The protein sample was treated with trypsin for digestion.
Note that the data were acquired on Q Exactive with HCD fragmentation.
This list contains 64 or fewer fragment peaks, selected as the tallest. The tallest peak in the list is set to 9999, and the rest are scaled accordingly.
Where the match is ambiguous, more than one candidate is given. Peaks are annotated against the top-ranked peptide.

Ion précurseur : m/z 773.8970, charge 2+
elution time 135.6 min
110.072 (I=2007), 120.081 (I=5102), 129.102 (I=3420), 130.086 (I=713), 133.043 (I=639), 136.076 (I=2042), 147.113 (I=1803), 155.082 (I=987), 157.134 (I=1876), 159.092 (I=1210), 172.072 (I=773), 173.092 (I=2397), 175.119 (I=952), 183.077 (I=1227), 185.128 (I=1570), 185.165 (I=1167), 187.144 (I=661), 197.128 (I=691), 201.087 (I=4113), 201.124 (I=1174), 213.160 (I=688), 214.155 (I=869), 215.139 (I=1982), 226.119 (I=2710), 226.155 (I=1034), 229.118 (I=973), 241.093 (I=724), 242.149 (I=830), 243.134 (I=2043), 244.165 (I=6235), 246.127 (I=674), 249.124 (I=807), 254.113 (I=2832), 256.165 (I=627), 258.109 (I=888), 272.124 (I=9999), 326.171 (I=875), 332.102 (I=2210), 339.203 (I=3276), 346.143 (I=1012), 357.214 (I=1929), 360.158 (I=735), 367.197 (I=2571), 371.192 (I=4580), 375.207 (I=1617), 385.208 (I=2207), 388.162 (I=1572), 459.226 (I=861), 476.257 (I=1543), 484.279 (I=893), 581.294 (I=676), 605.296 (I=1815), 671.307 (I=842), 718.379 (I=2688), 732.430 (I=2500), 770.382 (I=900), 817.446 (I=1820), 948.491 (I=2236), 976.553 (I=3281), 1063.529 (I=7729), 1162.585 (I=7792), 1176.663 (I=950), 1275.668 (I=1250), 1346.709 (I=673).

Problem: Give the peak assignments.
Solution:
147.113,y1+ +K
244.165,y2+ +P
375.207,y3+ +M
476.257,y4+ +T
605.296,y5+ +E
718.379,y6+ +L
817.446,y7+ +V
948.491,y8+ +M
1162.585,y10+ +VD
1275.668,y11+ +I
1346.709,y12+ +A
201.087,b2+ +EA
272.124,b3+ +A
385.208,b4+ +I
484.279,b5+ +V
129.102,y1-H2O+
130.086,y1-NH3+
226.155,y2-H2O+
459.226,y4-NH3+
183.077,b2-H2O+
254.113,b3-H2O+
367.197,b4-H2O+
581.294,b6-H2O+
173.092,a2+
357.214,a4+
157.134,int. AI-CO
185.128,int. AI
185.165,int. IV-CO
213.160,int. IV
215.139,int. LE-CO
243.134,int. LE
256.165,int. AAI
346.143,int. VDM

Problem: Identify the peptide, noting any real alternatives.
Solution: EAAIVDMVLETMPK (confident)

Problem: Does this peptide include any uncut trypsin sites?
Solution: None present.